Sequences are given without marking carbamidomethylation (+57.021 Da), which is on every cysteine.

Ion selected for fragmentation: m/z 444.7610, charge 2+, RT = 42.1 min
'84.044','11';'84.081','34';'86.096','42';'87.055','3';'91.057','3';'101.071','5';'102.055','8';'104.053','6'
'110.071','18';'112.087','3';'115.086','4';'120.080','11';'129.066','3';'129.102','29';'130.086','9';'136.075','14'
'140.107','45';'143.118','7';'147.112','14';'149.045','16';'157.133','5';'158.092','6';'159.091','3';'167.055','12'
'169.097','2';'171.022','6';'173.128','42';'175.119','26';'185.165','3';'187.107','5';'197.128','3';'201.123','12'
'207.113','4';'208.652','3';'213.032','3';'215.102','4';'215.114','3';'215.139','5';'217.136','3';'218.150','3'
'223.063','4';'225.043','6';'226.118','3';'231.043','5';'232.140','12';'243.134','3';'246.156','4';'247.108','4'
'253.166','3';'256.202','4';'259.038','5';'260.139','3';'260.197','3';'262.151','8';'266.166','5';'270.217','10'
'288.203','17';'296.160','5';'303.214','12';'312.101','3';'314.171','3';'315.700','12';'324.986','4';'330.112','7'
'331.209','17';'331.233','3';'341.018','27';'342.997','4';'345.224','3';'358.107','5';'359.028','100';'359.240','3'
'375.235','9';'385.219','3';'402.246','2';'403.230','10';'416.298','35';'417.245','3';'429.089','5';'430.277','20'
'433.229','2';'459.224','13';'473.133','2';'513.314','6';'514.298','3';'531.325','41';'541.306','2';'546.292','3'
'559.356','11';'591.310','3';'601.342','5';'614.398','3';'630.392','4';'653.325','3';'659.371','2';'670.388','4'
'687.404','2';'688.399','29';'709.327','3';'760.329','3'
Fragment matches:
84.044,imm(E-H2O)
86.096,imm(L/I)
102.055,imm(E)
112.087,imm(R-NH3)
158.092,y1-NH3+
173.128,a2+
175.119,y1+
201.123,b2+
262.151,y2+
375.235,y3+
559.356,y4+
670.388,y5-H2O+
688.399,y5+
Sequence: SLEK[Propionyl]ISR, probability 0.75

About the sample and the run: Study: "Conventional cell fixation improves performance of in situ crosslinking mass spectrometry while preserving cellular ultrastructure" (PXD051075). The study covers Escherichia coli and Homo sapiens. Recorded for this sample: strain: A549; material: cells; treatment: no fixation; dose: 1 mM labeling reagent; time: 30 min labeling; medium: Ham's F-12K with 10% FBS. Proteins were cut into peptides with trypsin. Mass spectrometer: Orbitrap Eclipse. Fragmentation method: HCD.